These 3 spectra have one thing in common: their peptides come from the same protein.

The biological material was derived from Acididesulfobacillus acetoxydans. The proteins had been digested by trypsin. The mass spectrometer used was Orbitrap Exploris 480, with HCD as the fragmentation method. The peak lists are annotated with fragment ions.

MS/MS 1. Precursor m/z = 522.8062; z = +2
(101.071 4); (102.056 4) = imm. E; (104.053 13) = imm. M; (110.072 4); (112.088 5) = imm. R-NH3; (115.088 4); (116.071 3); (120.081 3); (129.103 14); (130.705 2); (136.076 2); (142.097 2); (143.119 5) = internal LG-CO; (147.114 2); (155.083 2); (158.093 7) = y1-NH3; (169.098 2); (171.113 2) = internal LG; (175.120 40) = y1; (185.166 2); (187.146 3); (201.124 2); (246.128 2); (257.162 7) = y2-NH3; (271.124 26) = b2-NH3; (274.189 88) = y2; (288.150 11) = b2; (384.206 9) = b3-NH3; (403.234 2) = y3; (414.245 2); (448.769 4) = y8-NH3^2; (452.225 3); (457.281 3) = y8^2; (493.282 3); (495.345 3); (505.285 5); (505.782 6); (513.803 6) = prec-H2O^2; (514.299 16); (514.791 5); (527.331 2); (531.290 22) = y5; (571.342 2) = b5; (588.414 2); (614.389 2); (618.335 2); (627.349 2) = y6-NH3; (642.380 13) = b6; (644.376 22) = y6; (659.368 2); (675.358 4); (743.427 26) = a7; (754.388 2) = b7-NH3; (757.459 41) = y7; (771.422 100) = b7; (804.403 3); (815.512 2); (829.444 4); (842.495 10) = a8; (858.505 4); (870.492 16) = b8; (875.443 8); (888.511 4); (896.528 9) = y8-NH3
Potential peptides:
1) MRLLGAEVR: 99%

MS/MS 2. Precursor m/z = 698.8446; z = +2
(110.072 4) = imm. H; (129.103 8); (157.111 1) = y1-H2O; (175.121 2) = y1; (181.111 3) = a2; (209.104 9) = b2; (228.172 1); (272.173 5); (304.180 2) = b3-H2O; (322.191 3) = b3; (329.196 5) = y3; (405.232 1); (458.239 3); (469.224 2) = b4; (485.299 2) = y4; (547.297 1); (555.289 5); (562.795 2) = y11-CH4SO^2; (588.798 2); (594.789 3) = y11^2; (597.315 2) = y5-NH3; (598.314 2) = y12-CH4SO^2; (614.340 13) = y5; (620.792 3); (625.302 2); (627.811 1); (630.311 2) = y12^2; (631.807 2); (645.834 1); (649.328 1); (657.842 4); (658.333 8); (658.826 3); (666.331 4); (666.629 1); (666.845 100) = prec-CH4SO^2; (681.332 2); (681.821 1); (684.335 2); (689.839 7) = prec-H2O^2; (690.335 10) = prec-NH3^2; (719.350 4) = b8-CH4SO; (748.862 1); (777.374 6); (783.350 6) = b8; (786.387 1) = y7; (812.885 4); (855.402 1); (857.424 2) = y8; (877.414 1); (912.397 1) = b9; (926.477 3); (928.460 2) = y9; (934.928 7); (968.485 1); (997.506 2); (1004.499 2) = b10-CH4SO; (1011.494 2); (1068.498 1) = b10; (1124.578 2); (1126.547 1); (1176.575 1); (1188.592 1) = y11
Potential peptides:
1) HALM(ox)AAGDERPGR: 99%
Likely also present: VKDEAGGGQGAEAGGKEPGEPR/3 at m/z 699.34, with 228.172 -> b2, 272.173 -> y2, 458.239 -> y4, 555.289 -> y5, 684.335 -> y6, 926.477 -> y9, 997.506 -> y10

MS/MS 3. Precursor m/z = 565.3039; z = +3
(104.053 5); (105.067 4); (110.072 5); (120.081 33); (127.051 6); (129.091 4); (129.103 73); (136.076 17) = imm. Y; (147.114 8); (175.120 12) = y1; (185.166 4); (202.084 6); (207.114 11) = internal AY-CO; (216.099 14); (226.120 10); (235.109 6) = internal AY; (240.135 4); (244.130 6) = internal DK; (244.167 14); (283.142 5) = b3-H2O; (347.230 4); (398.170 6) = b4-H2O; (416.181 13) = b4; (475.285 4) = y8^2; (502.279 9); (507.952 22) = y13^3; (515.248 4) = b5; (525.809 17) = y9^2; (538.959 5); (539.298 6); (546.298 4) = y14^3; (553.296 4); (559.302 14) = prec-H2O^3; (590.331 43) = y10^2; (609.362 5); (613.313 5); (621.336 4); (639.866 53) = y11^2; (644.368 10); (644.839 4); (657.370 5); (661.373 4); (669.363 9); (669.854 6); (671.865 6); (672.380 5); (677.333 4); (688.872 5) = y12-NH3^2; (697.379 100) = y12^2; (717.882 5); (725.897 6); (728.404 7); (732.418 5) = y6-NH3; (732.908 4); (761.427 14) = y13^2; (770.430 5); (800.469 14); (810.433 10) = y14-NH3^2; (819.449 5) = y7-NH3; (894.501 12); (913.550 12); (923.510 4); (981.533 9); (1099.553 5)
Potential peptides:
1) GDKDVETLSAYLARR: 99%

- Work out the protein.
  Tryptophan synthase beta chain (trpB, A0A8S0VXM0).

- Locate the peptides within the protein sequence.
  HALMAAGDERPGR (39-51), MRLLGAEVR (193-201), GDKDVETLSAYLARR (423-437).

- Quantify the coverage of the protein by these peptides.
  Sequence coverage is 8% (37 of 441 residues).